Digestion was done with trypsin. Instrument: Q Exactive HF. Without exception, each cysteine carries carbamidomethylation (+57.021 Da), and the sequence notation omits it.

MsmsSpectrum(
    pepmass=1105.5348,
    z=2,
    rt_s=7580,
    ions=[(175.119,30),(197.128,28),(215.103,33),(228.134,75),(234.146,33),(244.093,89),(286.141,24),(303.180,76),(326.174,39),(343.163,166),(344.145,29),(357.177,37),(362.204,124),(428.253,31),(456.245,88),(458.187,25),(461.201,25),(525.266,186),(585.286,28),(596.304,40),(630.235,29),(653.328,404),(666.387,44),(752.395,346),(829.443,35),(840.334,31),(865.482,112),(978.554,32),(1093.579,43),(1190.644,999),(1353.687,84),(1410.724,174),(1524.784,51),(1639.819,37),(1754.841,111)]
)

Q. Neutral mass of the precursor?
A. 2209.055 Da, the result of (m/z minus 1.00728) times 2.

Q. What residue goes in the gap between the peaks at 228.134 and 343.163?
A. The two peaks differ by 115.029; this matches aspartate (D), residue mass 115.027.

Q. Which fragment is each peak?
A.
internal VD: 215.103
b3: 228.134
y2: 234.146
internal AVD: 286.141
internal PDL: 326.174
b4: 343.163
internal DID: 344.145
y4: 362.204
a5: 428.253
b5: 456.245
internal IDDN: 458.187
y5: 525.266
y6: 596.304
y7: 653.328
y8: 752.395
b9-NH3: 840.334
y9: 865.482
y10: 978.554
y11: 1093.579
y12: 1190.644
y13: 1353.687
y14: 1410.724
y15: 1524.784
y16: 1639.819
y17: 1754.841

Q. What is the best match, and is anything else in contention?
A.
* GAVDIDDNGYPDLIVGAYGASK (0.99)

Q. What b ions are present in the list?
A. b3, b4 and b5.

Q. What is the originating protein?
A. Integrin alpha-IIb (Itga2b, Q9QUM0), residues 453 to 474 (other genes whose proteins hold it: 1).